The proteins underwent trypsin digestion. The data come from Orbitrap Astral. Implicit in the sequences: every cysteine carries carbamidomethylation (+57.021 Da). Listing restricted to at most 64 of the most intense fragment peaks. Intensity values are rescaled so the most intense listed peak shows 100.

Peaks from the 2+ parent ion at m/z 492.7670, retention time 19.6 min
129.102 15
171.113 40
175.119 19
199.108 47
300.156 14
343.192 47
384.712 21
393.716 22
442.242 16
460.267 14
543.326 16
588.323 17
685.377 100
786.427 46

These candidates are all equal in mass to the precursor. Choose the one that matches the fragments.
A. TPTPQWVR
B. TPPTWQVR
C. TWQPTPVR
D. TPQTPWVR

A. Matched b and y ions: 10 for A, 6 for B, 2 for C and 6 for D.

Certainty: very strong
Marked peaks: a2+ (171.113) | y1+ (175.119) | b2+ (199.108) | b3+ (300.156) | y5++ (343.192) | y6-H2O++ (384.712) | y6++ (393.716) | y7++ (442.242) | y3+ (460.267) | y4+ (588.323) | y5+ (685.377) | y6+ (786.427)